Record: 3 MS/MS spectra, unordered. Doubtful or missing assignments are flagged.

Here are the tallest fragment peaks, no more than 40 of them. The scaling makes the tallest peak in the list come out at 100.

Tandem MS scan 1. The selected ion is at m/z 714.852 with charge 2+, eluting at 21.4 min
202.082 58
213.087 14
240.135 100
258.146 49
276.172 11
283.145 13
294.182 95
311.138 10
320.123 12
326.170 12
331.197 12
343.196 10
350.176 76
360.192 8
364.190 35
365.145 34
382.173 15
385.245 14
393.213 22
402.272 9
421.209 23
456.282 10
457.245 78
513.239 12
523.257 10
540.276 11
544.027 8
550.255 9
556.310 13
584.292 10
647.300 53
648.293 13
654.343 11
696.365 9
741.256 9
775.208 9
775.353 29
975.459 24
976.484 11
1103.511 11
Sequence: DPLQK[Lactyl]QPSC[Carbamidomethyl]QR (leaning)
Precursor neutral mass: 1427.689 Da
What each peak is:
m/z 647.30: y5
m/z 775.35: y6
m/z 975.46: y7
m/z 213.09: b2
m/z 326.17: b3
m/z 654.34: b5
m/z 1103.51: y8

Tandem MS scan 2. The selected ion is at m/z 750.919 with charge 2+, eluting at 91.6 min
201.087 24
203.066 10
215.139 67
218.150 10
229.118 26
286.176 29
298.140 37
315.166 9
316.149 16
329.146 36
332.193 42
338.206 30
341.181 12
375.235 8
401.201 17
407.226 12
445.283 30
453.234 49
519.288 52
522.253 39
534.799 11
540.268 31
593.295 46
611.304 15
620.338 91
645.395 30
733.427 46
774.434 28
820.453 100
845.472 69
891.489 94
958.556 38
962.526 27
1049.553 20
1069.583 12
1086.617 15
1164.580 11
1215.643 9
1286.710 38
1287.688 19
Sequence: TIAEQLAEK[Lactyl]INAK (leaning)
Precursor neutral mass: 1499.823 Da
What each peak is:
m/z 845.47: y7
m/z 215.14: b2
m/z 332.19: y3
m/z 958.56: y8
m/z 329.15: internal AEQ
m/z 645.40: y5
m/z 445.28: y4
m/z 286.18: b3
m/z 774.43: y6
m/z 401.20: internal AEK[Lactyl]
m/z 1086.62: y9
m/z 1069.58: y9-NH3
m/z 218.15: y2
m/z 315.17: y3-NH3

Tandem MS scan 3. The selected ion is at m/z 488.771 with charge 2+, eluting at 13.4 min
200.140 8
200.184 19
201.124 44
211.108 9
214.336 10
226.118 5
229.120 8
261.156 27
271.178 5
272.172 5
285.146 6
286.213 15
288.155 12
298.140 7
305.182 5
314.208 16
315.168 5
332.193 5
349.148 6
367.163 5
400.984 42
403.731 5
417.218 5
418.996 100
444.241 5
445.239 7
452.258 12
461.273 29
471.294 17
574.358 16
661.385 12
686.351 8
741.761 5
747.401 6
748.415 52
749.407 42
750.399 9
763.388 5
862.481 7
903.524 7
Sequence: EVSSLK[Lactyl]NK (leaning)
Precursor neutral mass: 975.527 Da
What each peak is:
m/z 748.42: y6
m/z 201.12: a2
m/z 461.27: y3
m/z 261.16: y2
m/z 574.36: y4
m/z 288.16: a3
m/z 661.39: y5
m/z 211.11: b2-H2O
m/z 229.12: b2
m/z 298.14: b3-H2O
m/z 444.24: y3-NH3

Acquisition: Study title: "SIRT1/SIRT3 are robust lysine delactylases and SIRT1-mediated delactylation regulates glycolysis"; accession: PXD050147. Origin (species): Homo sapiens. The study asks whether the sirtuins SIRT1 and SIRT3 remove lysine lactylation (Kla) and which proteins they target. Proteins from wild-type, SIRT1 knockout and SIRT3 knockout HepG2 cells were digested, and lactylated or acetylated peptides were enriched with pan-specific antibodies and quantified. HepG2 cell lysates were digested in solution with trypsin. Peptides were enriched with pan anti-Kla or pan anti-Kac antibody beads in NETN buffer, eluted with 0.1% TFA, and analysed label-free on a Q Exactive HF. Conditions of this sample: strain: HepG2; material: cells; health: hepatoblastoma; genotype: SIRT1 knockout; extract: lysine lactylation peptide enrichment (pan anti-Kla). Proteolysis was carried out with trypsin. MS instrument: Q Exactive HF | fragmentation: HCD.